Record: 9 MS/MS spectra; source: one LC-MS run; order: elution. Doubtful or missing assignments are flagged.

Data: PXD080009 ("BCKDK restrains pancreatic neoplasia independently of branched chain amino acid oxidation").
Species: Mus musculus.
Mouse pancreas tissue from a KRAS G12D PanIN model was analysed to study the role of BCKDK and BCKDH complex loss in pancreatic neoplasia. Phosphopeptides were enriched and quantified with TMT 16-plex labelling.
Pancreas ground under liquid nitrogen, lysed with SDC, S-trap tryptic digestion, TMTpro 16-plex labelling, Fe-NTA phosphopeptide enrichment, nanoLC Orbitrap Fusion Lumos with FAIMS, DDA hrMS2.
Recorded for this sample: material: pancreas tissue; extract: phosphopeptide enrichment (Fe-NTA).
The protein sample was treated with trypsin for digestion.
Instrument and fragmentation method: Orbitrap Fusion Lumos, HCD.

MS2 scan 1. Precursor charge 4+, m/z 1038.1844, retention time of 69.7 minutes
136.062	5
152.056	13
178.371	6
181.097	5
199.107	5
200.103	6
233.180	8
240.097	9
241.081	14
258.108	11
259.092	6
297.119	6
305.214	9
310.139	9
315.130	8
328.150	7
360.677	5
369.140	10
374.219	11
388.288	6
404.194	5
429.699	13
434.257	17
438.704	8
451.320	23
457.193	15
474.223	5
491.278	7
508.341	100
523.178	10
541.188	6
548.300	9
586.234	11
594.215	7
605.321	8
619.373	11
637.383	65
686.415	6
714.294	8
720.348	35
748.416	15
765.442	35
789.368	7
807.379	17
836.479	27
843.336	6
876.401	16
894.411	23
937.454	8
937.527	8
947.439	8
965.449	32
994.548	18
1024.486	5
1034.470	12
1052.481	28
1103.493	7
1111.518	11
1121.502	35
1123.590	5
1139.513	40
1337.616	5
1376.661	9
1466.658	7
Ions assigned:
451.32 → y1 +K(+304.21)
508.34 → y2 +G
637.38 → y3 +E
765.44 → y4 +Q
836.48 → y5 +A
937.53 → y6 +T
994.55 → y7 +G
1123.59 → y8 +E
434.26 → b1 +(+304.21)-E
491.28 → b2 +G
548.30 → b3 +G
605.32 → b4 +G
720.35 → b5 +D
807.38 → b6 +S
894.41 → b7 +S
965.45 → b8 +A
1052.48 → b9 +S
1139.51 → b10 +S
1337.62 → b12 +PT
1466.66 → b13 +E
619.37 → y3-H2O
748.42 → y4-NH3
374.22 → y4-H2O(2+)
789.37 → b6-H2O
876.40 → b7-H2O
947.44 → b8-H2O
1034.47 → b9-H2O
1121.50 → b10-H2O
937.45 → a8
1024.49 → a9
1111.52 → a10
181.10 → internal-PT-H2O
199.11 → internal-PT
200.10 → internal-AQ
240.10 → internal-EQ-H2O
241.08 → internal-EE-H2O
258.11 → internal-EQ
259.09 → internal-EE
297.12 → internal-EQG-H2O
310.14 → internal-PTE-H2O
315.13 → internal-EQG
328.15 → internal-PTE
457.19 → internal-PTEE
586.23 → internal-PTEEE
714.29 → internal-PTEEEQ
305.21 → whole tag
Candidate: (+304.21)-EGGGDSSASSPTEEEQEQGEMS(+79.97)AC(+57.02)SDEGTAQEGK(+304.21)
ID confidence: 50%
Other possibilities: (+304.21)-EGGGDSSASSPTEEEQEQGEMSAC(+57.02)S(+79.97)DEGTAQEGK(+304.21) - 45%
The peaks do not settle the modification site.
Protein: MARCKS-related protein (Marcksl1, P28667)

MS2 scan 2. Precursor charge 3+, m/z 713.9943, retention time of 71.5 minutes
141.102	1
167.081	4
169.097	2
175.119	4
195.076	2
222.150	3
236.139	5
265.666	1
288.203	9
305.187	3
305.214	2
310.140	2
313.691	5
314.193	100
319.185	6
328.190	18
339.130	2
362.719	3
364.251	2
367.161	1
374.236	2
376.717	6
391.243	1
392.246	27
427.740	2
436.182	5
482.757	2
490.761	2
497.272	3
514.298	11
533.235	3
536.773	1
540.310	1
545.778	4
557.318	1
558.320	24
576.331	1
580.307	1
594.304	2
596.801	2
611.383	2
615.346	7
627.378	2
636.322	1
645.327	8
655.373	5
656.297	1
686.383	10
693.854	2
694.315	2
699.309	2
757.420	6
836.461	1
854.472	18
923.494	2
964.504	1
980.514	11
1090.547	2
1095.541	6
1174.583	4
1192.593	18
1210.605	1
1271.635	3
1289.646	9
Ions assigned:
175.12 → y1 +R
288.20 → y2 +I
514.30 → y4 +PE
615.35 → y5 +T
686.38 → y6 +A
757.42 → y7 +A
854.47 → y8 +P
427.74 → y8(2+)
694.32 → y13(2+)
392.25 → b1 +(+304.21)-S
656.30 → b3 +PS(+79.97)
497.27 → y4-NH3
836.46 → y8-H2O
923.49 → y9-H3PO4
980.51 → y10-H3PO4
490.76 → y10-H3PO4(2+)
1095.54 → y11-H3PO4
1192.59 → y12-H3PO4
596.80 → y12-H3PO4(2+)
1289.65 → y13-H3PO4
645.33 → y13-H3PO4(2+)
693.85 → y14-H3PO4(2+)
558.32 → b3-H3PO4
655.37 → b4-H3PO4
964.50 → b7-H3PO4
364.25 → a1
141.10 → internal-PA-CO
169.10 → internal-PA
310.14 → internal-PPD
367.16 → internal-PPDG
305.21 → whole tag
Candidate: (+304.21)-SPS(+79.97)PPPDGS(+79.97)PAATPEIR
ID confidence: 95%
Other possibilities: -
Protein: Myc box-dependent-interacting protein 1 (Bin1, O08539)
Stretches of unproven order: P2-S3, P5-S9, P14-E15

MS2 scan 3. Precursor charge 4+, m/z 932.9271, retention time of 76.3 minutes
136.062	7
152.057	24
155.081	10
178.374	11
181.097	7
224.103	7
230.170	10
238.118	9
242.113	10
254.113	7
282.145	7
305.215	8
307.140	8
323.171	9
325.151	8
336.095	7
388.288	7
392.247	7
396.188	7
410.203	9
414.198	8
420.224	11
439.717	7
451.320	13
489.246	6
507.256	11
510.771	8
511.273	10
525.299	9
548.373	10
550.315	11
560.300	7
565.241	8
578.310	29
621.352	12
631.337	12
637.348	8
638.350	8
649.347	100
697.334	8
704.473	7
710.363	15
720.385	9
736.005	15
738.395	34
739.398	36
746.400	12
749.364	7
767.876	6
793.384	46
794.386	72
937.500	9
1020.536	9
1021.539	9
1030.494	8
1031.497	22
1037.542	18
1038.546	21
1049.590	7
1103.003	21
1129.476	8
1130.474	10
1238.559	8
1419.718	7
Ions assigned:
451.32 → y1 +K(+304.21)
704.47 → y3 +PR
1049.59 → y6 +EES
525.30 → y6(2+)
578.31 → b3 +(+304.21)-DGT
649.35 → b4 +A
746.40 → b5 +P
1419.72 → y9-H3PO4
710.36 → y9-H3PO4(2+)
767.88 → y10-H3PO4(2+)
1103.00 → y17-H3PO4(2+)
1238.56 → y20-H3PO4(2+)
560.30 → b3-H2O
631.34 → b4-H2O
392.25 → a1
550.32 → a3
621.35 → a4
224.10 → internal-SPG-H2O
242.11 → internal-SPG
323.17 → internal-PPQ
410.20 → internal-PPQS
420.22 → internal-PPPQ
507.26 → internal-PPPQS
305.22 → whole tag
Candidate: (+304.21)-DGTAPPPQSPSSPGSGQDEDWS(+79.97)DEESPRK(+304.21)
ID confidence: 90%
Other possibilities: -
Protein: Protein kinase C and casein kinase II substrate protein 3 (Pacsin3, Q99JB8)
Stretches of unproven order: D1-T3, P6-D23, E24-S26, P27-R28

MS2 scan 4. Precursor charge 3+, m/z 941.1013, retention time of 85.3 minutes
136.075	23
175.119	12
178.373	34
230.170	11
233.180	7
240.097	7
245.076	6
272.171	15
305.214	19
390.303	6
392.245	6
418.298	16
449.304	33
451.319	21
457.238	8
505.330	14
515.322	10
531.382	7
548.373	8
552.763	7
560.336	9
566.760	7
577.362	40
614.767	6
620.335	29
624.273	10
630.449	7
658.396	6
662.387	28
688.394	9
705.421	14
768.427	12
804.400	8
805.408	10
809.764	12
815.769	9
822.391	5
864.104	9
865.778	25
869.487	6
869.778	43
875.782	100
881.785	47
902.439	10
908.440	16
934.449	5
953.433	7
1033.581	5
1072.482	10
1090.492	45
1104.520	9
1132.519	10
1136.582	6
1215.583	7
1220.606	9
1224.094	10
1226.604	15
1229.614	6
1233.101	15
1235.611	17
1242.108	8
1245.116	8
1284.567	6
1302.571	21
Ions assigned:
175.12 → y1 +R
620.34 → y6
822.39 → y8 +SD
953.43 → y9 +M
1090.49 → y10 +H
1302.57 → y12 +PD
418.30 → b1 +(+304.21)-I
531.38 → b2 +L
630.45 → b3 +V
1072.48 → y10-H2O
1284.57 → y12-H2O
515.32 → b7-H3PO4(2+)
390.30 → a1
908.44 → parent-H3PO4(3+)
305.21 → whole tag
Candidate: (+304.21)-ILVS(+79.97)SSRPQS(+79.97)PDHMSDASISSR
ID confidence: 35%
Other possibilities: (+304.21)-ILVSSS(+79.97)RPQS(+79.97)PDHMSDASISSR - 35%; (+304.21)-ILVSS(+79.97)SRPQS(+79.97)PDHMSDASISSR - 20%
The peaks do not settle the modification site.
Protein: Capping protein inhibiting regulator of actin like (Cracdl, E9Q3M9)

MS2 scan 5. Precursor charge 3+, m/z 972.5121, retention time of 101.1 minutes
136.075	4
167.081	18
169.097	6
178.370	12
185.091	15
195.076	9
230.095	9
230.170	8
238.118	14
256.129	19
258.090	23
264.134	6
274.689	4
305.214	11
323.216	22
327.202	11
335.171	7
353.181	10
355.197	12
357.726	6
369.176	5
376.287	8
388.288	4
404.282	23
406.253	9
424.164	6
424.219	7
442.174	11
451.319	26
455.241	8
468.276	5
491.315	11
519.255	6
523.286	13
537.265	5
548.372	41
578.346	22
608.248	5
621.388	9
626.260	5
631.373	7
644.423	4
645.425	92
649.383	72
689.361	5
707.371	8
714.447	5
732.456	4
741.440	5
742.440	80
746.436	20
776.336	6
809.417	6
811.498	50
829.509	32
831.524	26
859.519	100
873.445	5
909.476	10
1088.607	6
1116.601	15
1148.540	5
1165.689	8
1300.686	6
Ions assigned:
451.32 → y1 +K(+304.21)
548.37 → y2 +P
274.69 → y2(2+)
645.43 → y3 +P
323.22 → y3(2+)
909.48 → y5 +PS(+79.97)
455.24 → y5(2+)
404.28 → b1 +(+304.21)-V
491.32 → b2 +S
578.35 → b3 +S
649.38 → b4 +A
746.44 → b5 +P
859.52 → b6 +I
1116.60 → b8 +PC(+57.02)
1300.69 → b10 +PS
714.45 → y4-H3PO4
357.73 → y4-H3PO4(2+)
811.50 → y5-H3PO4
406.25 → y5-H3PO4(2+)
1165.69 → y9-H3PO4
707.37 → y11-H2O(2+)
631.37 → b4-H2O
376.29 → a1
621.39 → a4
831.52 → a6
1088.61 → a8
167.08 → internal-PS-H2O
169.10 → internal-AP
185.09 → internal-PS
230.10 → internal-PC(+57.02)-CO
238.12 → internal-SAP-H2O
256.13 → internal-SAP
258.09 → internal-PC(+57.02)
353.18 → internal-PSPA
355.20 → internal-PSAV
369.18 → internal-PSPS
424.22 → internal-PAPSA
442.17 → internal-PC(+57.02)PS
523.29 → internal-PAPSAV
537.27 → internal-PSPSPA
626.26 → internal-PC(+57.02)PSPS
305.21 → whole tag
Candidate: (+304.21)-VSSAPIPC(+57.02)PSPSPAPSAVPS(+79.97)PPK(+304.21)
ID confidence: 98%
Other possibilities: -
Protein: BAG family molecular chaperone regulator 3 (Bag3, Q9JLV1)
Stretches of unproven order: P7-C8, P9-S10, P11-V18, P19-S20

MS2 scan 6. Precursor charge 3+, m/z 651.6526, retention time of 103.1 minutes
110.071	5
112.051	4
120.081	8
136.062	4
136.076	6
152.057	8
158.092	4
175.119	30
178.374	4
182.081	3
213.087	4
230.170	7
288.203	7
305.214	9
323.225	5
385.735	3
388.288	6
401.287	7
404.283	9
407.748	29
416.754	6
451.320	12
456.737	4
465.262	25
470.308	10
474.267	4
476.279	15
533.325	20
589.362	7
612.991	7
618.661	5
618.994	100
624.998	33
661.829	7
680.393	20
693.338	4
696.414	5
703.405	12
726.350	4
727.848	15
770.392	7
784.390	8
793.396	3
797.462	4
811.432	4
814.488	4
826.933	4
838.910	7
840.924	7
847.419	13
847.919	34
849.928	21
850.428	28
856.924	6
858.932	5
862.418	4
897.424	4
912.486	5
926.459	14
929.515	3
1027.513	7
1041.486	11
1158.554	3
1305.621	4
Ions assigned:
175.12 → y1 +R
288.20 → y2 +I
401.29 → y3 +I
456.74 → y7(2+)
404.28 → b1 +(+304.21)-V
533.33 → b2 +E
680.39 → b3 +F
811.43 → b4 +M
926.46 → b5 +D
1041.49 → b6 +D
693.34 → b9(2+) +TSR
158.09 → y1-NH3
470.31 → y4-H3PO4
814.49 → y7-H3PO4
407.75 → y7-H3PO4(2+)
929.52 → y8-H3PO4
465.26 → y8-H3PO4(2+)
661.83 → y11-H3PO4(2+)
726.35 → y12-H3PO4(2+)
727.85 → b10-H3PO4(2+)
784.39 → b11-H3PO4(2+)
618.99 → parent-H3PO4(3+)
120.08 → immonium F
305.21 → whole tag
Candidate: (+304.21)-VEFMDDTSRS(+79.97)IIR
ID confidence: 80%
Other possibilities: (+304.21)-VEFMDDT(+79.97)SRSIIR - 15%
The peaks do not settle the modification site.
Protein: Small ribosomal subunit protein eS28 (Rps28, P62858)

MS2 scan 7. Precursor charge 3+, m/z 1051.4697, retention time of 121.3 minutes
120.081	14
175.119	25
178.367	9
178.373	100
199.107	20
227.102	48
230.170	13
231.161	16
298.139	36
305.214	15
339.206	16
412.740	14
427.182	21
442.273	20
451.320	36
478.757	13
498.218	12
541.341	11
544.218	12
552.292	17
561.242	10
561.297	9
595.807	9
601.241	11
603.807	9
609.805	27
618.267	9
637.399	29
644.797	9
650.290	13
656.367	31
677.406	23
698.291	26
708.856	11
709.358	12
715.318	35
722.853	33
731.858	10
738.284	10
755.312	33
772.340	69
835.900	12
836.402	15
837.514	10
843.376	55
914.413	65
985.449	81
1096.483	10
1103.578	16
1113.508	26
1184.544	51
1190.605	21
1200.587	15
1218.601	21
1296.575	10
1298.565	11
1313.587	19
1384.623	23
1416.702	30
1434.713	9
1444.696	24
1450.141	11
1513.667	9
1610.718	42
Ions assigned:
175.12 → y1 +R
561.24 → y4 +PC(+57.02)E
618.27 → y5 +G
715.32 → y6 +P
772.34 → y7 +G
843.38 → y8 +A
914.41 → y9 +A
985.45 → y10 +A
1113.51 → y11 +Q
1184.54 → y12 +A
1313.59 → y13 +E
1384.62 → y14 +A
1513.67 → y15 +E
1610.72 → y16 +P
231.16 → b1(2+) +(+304.21)-R
1296.58 → b21(2+)
544.22 → y4-NH3
601.24 → y5-NH3
698.29 → y6-NH3
755.31 → y7-NH3
1096.48 → y11-NH3
677.41 → b3-H3PO4
339.21 → b3-H3PO4(2+)
412.74 → b4-H3PO4(2+)
1218.60 → b7-H3PO4
1298.57 → b7-H2O
609.81 → b7-H3PO4(2+)
1444.70 → b9-H3PO4
722.85 → b9-H3PO4(2+)
835.90 → b11-H3PO4(2+)
199.11 → internal-PE-CO
227.10 → internal-PE
298.14 → internal-PEA
427.18 → internal-EPEA
498.22 → internal-PEAEA
120.08 → immonium F
305.21 → whole tag
836.40 → b11-H3PO4(2+) M+1
Candidate: (+304.21)-RFS(+79.97)FC(+57.02)FSPEPEAEAQAAAGPGPC(+57.02)ER
ID confidence: 98%
Other possibilities: -
Protein: Sequestosome-1 (Sqstm1, Q64337)
Stretches of unproven order: F2-E9, P22-E24

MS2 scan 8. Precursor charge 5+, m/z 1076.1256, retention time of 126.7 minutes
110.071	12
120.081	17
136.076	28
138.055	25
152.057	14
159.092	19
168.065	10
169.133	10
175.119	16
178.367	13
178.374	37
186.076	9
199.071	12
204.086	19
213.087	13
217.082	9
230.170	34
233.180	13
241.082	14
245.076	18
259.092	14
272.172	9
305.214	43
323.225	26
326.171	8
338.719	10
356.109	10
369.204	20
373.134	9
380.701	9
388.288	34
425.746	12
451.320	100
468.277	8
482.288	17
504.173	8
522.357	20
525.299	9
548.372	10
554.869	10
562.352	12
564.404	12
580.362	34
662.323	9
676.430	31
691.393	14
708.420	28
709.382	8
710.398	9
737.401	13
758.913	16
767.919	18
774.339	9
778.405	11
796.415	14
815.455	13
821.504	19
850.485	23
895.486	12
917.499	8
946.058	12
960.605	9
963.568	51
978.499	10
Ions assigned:
451.32 → y1 +K(+304.21)
580.36 → y2 +E
708.42 → y3 +Q
821.50 → y4 +L
737.40 → b4
369.20 → b4(2+)
850.49 → b5 +L
425.75 → b5(2+)
963.57 → b6 +I
482.29 → b6(2+)
767.92 → b12(2+)
917.50 → b14(2+) +LW
562.35 → y2-H2O
691.39 → y3-NH3
758.91 → b12-H2O(2+)
815.46 → b13-H2O(2+)
217.08 → internal-DE-CO
241.08 → internal-EE-H2O
245.08 → internal-DE
259.09 → internal-EE
373.13 → internal-NEE
110.07 → immonium H
136.08 → immonium Y
159.09 → immonium W
305.21 → whole tag
Candidate: (+304.21)-THGHLIPTGTQSLWVGNS(+79.97)DEDEEQEEK(+304.21)NEEWYQLQEK(+304.21)
ID confidence: 30%
Other possibilities: (+304.21)-THGHLIPTGTQS(+79.97)LWVGNSDEDEEQEEK(+304.21)NEEWYQLQEK(+304.21) - 30%; (+304.21)-THGHLIPTGT(+79.97)QSLWVGNSDEDEEQEEK(+304.21)NEEWYQLQEK(+304.21) - 10%; (+304.21)-THGHLIPTGTQSLWVGNSDEDEEQEEK(+304.21)NEEWY(+79.97)QLQEK(+304.21) - 10%
The peaks do not settle the modification site.

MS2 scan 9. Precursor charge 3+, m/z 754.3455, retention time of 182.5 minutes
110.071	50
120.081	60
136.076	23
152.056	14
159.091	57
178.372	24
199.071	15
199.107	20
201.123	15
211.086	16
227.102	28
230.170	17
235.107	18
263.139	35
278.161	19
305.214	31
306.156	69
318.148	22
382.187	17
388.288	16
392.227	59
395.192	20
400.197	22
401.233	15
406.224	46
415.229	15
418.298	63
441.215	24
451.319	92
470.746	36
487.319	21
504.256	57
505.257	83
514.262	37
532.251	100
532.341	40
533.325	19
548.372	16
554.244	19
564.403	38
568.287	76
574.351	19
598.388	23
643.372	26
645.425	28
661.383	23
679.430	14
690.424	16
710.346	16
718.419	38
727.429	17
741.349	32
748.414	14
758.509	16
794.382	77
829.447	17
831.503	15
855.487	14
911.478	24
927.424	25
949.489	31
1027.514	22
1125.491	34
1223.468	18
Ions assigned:
263.14 → y2 +PF
400.20 → y3 +H
568.29 → y5 +PA
794.38 → y7 +PE
418.30 → b1 +(+304.21)-L
382.19 → y3-H2O
487.32 → b2-H3PO4
574.35 → b3-H3PO4
741.35 → b4-H3PO4
927.42 → b5-H3PO4
1223.47 → b7-H2O
306.16 → internal-PAH
395.19 → internal-PEPA
532.25 → internal-PEPAH
110.07 → immonium H
120.08 → immonium F
159.09 → immonium W
305.21 → whole tag
Candidate: (+304.21)-LS(+79.97)SS(+79.97)WESLLPEPAHPF
ID confidence: 30%
Other possibilities: (+304.21)-LS(+79.97)SSWES(+79.97)LLPEPAHPF - 25%; (+304.21)-LSS(+79.97)S(+79.97)WESLLPEPAHPF - 20%; (+304.21)-LSS(+79.97)SWES(+79.97)LLPEPAHPF - 15%
The peaks do not settle the modification site.
Protein: Spectrin beta chain, erythrocytic (Sptb, P15508)
Another precursor seems to contribute: (+304.21)-IEGGSSNVFSMFEQTQIQEFK(+304.21) (4+), giving y1 451.32, y2 598.39, b4 661.38, y3 727.43, b5 748.41, y4 855.49, b7 949.49